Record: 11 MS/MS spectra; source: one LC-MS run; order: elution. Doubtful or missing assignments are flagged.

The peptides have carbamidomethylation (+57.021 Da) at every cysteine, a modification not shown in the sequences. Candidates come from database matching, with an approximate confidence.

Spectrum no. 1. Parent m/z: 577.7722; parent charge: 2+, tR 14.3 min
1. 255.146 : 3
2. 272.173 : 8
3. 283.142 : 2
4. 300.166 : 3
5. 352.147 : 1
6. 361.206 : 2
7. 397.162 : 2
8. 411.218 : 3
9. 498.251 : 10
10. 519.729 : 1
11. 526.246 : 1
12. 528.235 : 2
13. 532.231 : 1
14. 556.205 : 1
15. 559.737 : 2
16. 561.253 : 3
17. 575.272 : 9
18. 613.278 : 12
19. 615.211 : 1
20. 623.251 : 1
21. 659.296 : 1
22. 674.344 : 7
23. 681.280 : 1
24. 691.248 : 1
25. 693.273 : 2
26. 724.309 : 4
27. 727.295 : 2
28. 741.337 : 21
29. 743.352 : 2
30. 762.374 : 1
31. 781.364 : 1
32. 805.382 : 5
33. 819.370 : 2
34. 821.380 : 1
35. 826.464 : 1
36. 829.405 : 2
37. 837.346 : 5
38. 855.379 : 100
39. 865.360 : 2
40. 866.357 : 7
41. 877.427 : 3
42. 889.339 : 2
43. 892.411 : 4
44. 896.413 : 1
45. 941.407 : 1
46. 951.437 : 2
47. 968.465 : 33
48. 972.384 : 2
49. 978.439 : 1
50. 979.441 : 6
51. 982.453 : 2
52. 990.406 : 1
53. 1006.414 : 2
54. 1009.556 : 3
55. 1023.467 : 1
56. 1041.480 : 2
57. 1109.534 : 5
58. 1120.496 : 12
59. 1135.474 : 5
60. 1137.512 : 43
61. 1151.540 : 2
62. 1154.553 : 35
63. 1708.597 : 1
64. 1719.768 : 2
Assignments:
- 855.379: y7
- 968.465: y8
- 741.337: y6
- 613.278: y5
- 498.251: y4
- 272.173: a2
- 724.309: y6-NH3
- 411.218: y3
- 300.166: b2
- 951.437: y8-NH3
- 727.295: b6-NH3
- 352.147: STY internal
Potential peptides:
1. WINQDSTYK [secure, 99%]
Formula: C52H75N13O17 | Share of listed intensity explained: 49% | Protein: Ribosomal protein L15 (PDIGIT_LOCUS3379, A0A9W4U6I8)

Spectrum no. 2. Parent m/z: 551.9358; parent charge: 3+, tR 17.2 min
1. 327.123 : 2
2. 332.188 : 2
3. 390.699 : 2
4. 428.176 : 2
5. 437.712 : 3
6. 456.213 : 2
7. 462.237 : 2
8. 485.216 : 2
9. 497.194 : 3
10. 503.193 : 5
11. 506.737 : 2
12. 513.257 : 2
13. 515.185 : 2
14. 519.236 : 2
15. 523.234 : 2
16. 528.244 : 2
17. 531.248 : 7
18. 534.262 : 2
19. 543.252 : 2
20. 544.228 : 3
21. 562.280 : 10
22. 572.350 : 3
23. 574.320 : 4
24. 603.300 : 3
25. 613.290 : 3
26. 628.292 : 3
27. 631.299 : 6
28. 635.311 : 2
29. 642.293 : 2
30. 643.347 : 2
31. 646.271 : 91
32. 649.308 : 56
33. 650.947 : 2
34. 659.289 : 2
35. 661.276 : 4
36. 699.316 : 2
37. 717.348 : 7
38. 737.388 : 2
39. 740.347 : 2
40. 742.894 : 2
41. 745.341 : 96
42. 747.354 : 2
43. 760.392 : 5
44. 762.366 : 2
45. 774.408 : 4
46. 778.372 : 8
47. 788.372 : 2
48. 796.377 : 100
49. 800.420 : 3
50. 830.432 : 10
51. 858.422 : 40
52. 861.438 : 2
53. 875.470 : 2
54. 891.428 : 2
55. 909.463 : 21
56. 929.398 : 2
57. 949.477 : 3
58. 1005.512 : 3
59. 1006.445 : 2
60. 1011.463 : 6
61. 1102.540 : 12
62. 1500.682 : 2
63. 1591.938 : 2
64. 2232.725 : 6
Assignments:
- 796.377: y7
- 745.341: b7
- 646.271: b6
- 649.308: y6
- 858.422: b8
- 909.463: y8
- 830.432: a8
- 562.280: y5
- 778.372: y7-H2O
- 717.348: a7
- 531.248: b5
- 631.299: y6-H2O
- 332.188: y3
- 456.213: b4-H2O
- 740.347: y14-H2O 2+
Potential peptides:
1. RESTGDVLFSTEGQK [secure, 99%]
Formula: C69H112N20O27 | Share of listed intensity explained: 77% | Protein: alpha-glucosidase (PDIGIT_LOCUS1610, A0A9W4U4C5)

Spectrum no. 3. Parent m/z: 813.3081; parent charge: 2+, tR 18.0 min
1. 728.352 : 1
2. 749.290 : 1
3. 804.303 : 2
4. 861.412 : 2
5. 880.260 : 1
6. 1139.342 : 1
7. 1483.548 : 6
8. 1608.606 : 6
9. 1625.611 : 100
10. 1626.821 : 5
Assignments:
- 1625.611: parent
- 1483.548: y12
- 861.412: y7
- 804.303: parent-H2O 2+
- 880.260: b8
- 728.352: y6-H2O
Potential peptides:
1. AAPVEEDDEEAELR with an iron(III) ion in place of three protons (+52.911 Da) (unlocalised) [uncertain, 40%]

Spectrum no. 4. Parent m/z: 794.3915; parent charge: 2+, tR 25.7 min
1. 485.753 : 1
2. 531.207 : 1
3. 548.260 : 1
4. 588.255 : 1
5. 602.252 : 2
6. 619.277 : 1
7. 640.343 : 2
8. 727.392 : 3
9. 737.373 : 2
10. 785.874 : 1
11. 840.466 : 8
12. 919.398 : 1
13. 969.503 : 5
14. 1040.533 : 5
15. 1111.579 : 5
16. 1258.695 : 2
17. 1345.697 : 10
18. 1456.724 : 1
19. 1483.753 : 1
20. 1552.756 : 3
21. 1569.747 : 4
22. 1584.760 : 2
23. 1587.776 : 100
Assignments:
- 1587.776: parent
- 1345.697: y13
- 840.466: y8
- 1111.579: y11
- 969.503: y9
- 1040.533: y10
- 727.392: y7
- 602.252: b6-NH3
- 737.373: y14 2+
- 640.343: y6
- 619.277: b6
- 785.874: parent-NH3 2+
- 1456.724: y14-NH3
- 531.207: b5-NH3
Potential peptides:
1. NQSFAAEISHAVSAR [secure, 99%]
Formula: C67H106N22O23 | Share of listed intensity explained: 90% | Protein: 60S ribosomal protein L32 (PDIGIT_LOCUS14046, A0A9W4UR92)

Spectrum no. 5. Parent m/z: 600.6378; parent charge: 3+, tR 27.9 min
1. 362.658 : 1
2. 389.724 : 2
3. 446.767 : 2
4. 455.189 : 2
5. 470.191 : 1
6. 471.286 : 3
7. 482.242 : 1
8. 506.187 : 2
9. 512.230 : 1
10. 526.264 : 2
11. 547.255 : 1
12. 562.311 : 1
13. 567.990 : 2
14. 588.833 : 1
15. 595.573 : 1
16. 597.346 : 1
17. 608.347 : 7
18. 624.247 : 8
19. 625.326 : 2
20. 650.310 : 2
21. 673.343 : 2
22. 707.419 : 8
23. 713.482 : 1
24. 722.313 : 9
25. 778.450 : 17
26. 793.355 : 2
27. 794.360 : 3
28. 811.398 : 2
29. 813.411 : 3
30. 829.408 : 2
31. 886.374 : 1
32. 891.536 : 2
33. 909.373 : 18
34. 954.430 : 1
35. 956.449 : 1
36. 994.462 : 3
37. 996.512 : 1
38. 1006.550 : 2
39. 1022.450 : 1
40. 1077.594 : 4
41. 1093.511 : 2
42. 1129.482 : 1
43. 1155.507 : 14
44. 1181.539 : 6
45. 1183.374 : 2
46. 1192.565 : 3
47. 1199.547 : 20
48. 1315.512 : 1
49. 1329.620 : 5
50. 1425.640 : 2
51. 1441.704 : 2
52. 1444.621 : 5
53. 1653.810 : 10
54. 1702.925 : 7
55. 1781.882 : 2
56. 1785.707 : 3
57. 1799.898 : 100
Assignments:
- 1799.898: parent
- 909.373: b8
- 778.450: y7
- 1653.810: b15
- 624.247: b5
- 707.419: y6
- 608.347: y5
- 1329.620: b12
- 1077.594: y10
- 994.462: a9
- 794.360: b7
- 1192.565: b11
- 471.286: y4
- 813.411: y15-H2O 2+
- 1425.640: b13-H2O
- 673.343: b13-H3PO4 2+
- 1006.550: y9
- 811.398: b8-H3PO4
- 526.264: b5-H3PO4
- 625.326: b6-H3PO4
- 1093.511: b10
- 455.189: b8 2+
- 891.536: y8
- 567.990: parent-H3PO4 3+
- 389.724: y7 2+
- 588.833: y11 2+
- 1022.450: b9
- 547.255: b10 2+
Potential peptides:
1. RNS[+79.9663]SVVADIAVHNPLK [uncertain, 60%]
2. RNSS[+79.9663]VVADIAVHNPLK [uncertain, 40%]
The fragments leave the site open.
Protein: Major facilitator superfamily (MFS) profile domain-containing protein (PDIGIT_LOCUS361, A0A9W4U451)

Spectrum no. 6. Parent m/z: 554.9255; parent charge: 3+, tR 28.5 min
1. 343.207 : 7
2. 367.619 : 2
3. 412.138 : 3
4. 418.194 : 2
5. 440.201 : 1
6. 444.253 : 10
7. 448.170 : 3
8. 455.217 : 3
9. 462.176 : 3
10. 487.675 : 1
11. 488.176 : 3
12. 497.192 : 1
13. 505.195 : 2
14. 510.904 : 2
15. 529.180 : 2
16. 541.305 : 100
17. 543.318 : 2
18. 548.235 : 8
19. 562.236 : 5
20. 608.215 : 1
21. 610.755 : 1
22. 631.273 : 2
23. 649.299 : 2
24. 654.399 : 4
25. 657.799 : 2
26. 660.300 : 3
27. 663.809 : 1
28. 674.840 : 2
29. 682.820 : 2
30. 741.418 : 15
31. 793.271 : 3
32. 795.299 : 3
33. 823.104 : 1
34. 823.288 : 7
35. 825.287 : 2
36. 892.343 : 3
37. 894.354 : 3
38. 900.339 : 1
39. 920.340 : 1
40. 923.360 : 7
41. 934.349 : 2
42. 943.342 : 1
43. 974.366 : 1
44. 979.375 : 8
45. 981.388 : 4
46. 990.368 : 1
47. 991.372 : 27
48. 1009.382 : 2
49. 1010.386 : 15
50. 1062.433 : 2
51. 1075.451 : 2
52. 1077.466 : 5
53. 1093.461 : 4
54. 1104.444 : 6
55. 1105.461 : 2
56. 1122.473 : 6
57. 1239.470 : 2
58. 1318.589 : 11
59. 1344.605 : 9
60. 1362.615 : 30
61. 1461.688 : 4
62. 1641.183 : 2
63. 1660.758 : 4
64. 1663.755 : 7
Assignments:
- 541.305: y5
- 1362.615: y13
- 991.372: b11-H2O
- 741.418: y7
- 444.253: y4
- 1344.605: y13-H2O
- 343.207: y3
- 823.288: b9
- 1122.473: b12
- 1104.444: b12-H2O
- 654.399: y6
- 981.388: a11
- 1461.688: y14
- 1009.382: b11
- 1062.433: y10-NH3
Potential peptides:
1. GGSVPVSDAVSLPTAPR with an iron(III) ion in place of three protons (+52.911 Da); the site is not settled [probable, 90%]
Protein: Vacuolar-sorting protein SNF7 (PDIGIT_LOCUS726, A0A9W4U1I2)

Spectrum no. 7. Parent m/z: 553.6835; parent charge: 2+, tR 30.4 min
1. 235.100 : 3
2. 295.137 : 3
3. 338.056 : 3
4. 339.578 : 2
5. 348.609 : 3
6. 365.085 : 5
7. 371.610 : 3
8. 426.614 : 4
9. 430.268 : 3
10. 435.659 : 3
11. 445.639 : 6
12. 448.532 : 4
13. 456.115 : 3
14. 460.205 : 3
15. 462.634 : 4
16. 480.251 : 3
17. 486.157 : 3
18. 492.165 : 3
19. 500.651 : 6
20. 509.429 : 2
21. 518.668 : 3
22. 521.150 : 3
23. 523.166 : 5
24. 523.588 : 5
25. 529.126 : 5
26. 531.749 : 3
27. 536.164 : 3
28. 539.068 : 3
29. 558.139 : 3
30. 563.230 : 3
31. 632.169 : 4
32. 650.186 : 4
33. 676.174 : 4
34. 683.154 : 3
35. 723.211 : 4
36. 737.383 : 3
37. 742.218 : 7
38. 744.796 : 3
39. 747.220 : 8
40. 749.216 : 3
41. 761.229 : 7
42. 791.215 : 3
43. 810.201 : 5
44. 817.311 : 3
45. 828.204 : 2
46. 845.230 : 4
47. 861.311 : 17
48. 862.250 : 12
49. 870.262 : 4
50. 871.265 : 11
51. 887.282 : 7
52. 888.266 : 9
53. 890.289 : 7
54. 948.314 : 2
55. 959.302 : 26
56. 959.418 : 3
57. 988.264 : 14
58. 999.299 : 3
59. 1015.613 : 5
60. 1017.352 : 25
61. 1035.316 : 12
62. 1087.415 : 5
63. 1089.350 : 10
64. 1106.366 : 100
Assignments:
- 1106.366: parent
- 959.302: y8
- 862.250: y7
- 871.265: b7-NH3
- 888.266: b7
- 747.220: y6
- 742.218: b6-H2O
- 676.174: y5
- 845.230: y7-NH3
- 870.262: b7-H2O
- 999.299: b8-H2O
Potential peptides:
1. FPDAFEQEA and an iron(III) ion in place of three protons (+52.911 Da), position not fixed by the fragments [probable, 90%]
Protein: Ribosomal protein L10e/L16 domain-containing protein (PDIGIT_LOCUS8061, A0A9W4XRL9)

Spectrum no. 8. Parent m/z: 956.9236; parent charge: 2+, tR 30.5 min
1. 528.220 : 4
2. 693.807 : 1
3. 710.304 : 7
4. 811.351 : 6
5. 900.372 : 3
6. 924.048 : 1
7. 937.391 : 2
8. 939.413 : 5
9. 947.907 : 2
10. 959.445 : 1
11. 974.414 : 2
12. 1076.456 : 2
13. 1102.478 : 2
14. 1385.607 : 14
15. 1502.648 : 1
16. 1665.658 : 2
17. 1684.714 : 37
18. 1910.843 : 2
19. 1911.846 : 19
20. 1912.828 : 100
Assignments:
- 1912.828: parent
- 1684.714: y14
- 1385.607: y11
- 710.304: y6
- 811.351: b7
- 939.413: y8
- 528.220: b5
- 900.372: y15 2+
- 1102.478: y9
- 947.907: parent-H2O 2+
- 974.414: b8
Potential peptides:
1. LDPSDPWYTQN[+0.9840]GEAYR [favoured, 80%]

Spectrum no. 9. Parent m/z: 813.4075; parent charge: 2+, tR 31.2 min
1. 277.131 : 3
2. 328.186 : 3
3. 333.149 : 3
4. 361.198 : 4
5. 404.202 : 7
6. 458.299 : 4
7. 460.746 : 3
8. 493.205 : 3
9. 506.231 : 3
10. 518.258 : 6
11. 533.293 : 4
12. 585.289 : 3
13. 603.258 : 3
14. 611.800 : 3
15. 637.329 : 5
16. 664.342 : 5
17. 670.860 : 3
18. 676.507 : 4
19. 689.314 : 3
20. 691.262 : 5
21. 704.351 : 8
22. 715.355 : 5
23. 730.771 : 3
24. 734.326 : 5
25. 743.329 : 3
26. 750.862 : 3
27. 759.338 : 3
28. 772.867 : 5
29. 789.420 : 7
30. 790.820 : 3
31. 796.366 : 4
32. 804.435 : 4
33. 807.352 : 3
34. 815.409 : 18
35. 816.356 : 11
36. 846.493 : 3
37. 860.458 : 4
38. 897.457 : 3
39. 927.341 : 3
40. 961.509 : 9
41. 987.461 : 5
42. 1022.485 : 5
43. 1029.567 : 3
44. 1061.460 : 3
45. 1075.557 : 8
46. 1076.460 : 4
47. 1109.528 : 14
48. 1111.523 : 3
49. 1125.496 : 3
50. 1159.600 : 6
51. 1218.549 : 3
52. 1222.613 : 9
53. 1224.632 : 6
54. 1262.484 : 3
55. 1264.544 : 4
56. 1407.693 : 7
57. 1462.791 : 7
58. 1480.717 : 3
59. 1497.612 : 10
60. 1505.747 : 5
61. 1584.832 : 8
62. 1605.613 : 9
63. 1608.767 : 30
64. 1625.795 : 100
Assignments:
- 1625.795: parent
- 961.509: y8
- 1222.613: y10
- 1075.557: y9
- 704.351: y12 2+
- 789.420: y6
- 1407.693: y12
- 860.458: y7
Potential peptides:
1. FANAFNTAQQWVTK [probable, 90%]
Formula: C75H108N20O21 | Share of listed intensity explained: 34% | Protein: Cytochrome P450 alkane hydroxylase (PDIGIT_LOCUS12326, A0A9W4UPP3)

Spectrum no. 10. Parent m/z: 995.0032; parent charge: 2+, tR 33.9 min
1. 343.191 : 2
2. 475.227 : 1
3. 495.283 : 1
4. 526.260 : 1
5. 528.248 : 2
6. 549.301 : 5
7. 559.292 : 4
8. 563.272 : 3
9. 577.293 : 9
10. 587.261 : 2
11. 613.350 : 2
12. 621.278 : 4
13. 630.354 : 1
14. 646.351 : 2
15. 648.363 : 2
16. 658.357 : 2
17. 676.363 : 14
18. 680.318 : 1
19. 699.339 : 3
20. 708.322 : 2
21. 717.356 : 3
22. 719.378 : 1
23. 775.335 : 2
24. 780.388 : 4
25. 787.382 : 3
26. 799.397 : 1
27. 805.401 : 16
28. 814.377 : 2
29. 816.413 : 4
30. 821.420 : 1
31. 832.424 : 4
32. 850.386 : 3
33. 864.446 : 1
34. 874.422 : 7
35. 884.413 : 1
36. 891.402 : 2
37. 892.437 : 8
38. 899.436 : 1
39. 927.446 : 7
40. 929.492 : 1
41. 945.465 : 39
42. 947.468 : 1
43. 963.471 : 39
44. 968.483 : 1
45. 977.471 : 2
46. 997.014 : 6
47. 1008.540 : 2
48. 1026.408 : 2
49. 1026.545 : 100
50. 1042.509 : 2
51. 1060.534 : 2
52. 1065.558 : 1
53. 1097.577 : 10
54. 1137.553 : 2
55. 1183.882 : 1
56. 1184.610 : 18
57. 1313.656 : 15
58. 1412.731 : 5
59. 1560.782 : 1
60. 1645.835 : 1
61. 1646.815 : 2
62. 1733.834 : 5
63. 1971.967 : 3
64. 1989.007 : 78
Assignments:
- 1026.545: y10
- 1989.007: parent
- 945.465: b10-H2O
- 963.471: b10
- 1184.610: y12
- 805.401: b8
- 1313.656: y13
- 676.363: b7
- 1097.577: y11
- 577.293: b6
- 892.437: b9
- 874.422: b9-H2O
- 1412.731: y14
- 549.301: y11 2+
- 1733.834: y17
- 780.388: y15 2+
- 559.292: b6-H2O
- 832.424: y8
- 787.382: b8-H2O
- 1042.509: b11-H2O
- 343.191: b4
- 1646.815: y16
- 658.357: b7-H2O
- 1008.540: y10-H2O
- 1060.534: b11
- 929.492: y9
- 864.446: a9
Potential peptides:
1. AALSSFVESAPPGELADVTK [probable, 90%]
Formula: C88H141N21O31 | Share of listed intensity explained: 84% | Protein: F-actin-capping protein subunit alpha (PDIGIT_LOCUS5241, A0A9W4U9P4)

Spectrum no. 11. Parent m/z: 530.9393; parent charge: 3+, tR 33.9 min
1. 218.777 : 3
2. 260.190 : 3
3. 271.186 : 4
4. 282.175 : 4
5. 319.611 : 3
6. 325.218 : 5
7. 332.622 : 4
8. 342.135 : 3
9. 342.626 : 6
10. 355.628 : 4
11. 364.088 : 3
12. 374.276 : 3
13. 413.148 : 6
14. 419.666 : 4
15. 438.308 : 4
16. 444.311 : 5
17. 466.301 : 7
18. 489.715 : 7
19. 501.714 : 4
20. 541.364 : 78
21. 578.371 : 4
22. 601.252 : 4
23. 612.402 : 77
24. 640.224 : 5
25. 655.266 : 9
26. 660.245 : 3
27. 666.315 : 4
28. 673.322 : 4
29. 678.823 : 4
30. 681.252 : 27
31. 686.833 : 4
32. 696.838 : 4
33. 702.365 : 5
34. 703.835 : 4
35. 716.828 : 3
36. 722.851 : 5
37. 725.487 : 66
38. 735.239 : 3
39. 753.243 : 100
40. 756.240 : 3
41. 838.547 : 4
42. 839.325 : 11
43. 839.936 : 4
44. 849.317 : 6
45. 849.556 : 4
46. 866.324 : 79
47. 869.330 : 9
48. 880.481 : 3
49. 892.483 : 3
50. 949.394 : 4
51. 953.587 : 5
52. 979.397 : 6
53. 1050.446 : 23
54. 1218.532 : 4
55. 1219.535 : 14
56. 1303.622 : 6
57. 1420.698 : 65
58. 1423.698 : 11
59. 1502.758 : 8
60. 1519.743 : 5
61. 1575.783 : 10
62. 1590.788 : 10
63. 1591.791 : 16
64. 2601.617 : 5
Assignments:
- 753.243: b7
- 866.324: b8
- 541.364: y5
- 612.402: y6
- 725.487: y7
- 1420.698: y13
- 1050.446: b10
- 1591.791: parent M+1
- 1590.788: parent
- 1502.758: y14-NH3
- 979.397: b9
- 1519.743: y14
- 444.311: y4
- 1218.532: b12
- 271.186: y5 2+
- 735.239: b7-H2O
- 260.190: y2
Potential peptides:
1. AVSNVNDIIAPALIK plus an iron(III) ion in place of three protons (+52.911 Da), site not determined [probable, 90%]
Protein: Enolase (PDIGIT_LOCUS14994, A0A9W4XRQ3)

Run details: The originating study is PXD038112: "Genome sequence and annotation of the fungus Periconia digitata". Organism: Periconia digitata. The sample: strain: Y3 (CNCM I-4278); material: mycelium. Digestion protease: trypsin. Instrument = timsTOF Pro.